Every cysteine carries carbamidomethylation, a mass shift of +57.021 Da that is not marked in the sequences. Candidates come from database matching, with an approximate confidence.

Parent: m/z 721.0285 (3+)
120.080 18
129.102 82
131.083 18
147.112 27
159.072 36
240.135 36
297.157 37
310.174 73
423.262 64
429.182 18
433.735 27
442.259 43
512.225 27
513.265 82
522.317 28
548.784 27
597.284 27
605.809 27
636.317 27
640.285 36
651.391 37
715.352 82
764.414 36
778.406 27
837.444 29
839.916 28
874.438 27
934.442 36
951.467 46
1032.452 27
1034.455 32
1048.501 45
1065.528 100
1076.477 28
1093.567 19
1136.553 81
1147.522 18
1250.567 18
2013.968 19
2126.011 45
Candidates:
1. GTVKPHSGFNANNDAEVLYK: fairly confident
Monoisotopic mass: 2160.0600 Da; Cleavages seen: 9 of 19; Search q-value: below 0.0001; Order not fixed by the main ion series: G1-P5, H6-G8, F9-N10, D14-V17
Explained peaks:
120.080 18 F immonium
129.102 82 y1-H2O
131.083 18 a2
147.112 27 y1
159.072 36 unknown
240.135 36 b3-H2O
297.157 37 unknown
310.174 73 y2
423.262 64 y3
429.182 18 unknown
433.735 27 unknown
442.259 43 unknown
512.225 27 unknown
513.265 82 b10²⁺
522.317 28 unknown
548.784 27 b11²⁺
597.284 27 b12-NH3²⁺
605.809 27 b12²⁺
636.317 27 unknown
640.285 36 int(PHSGFN)
651.391 37 unknown
715.352 82 precursor-NH3³⁺
764.414 36 b8
778.406 27 unknown
837.444 29 y7
839.916 28 y15²⁺
874.438 27 unknown
934.442 36 y8-NH3
951.467 46 y8
1032.452 27 unknown
1034.455 32 unknown
1048.501 45 y9-NH3
1065.528 100 y9
1076.477 28 unknown
1093.567 19 unknown
1136.553 81 y10
1147.522 18 unknown
1250.567 18 unknown
2013.968 19 unknown
2126.011 45 unknown

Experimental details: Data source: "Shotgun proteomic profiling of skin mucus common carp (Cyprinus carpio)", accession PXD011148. The material is from Cyprinus carpio. The proteins had been digested by trypsin. Spectrometer: TripleTOF 5600.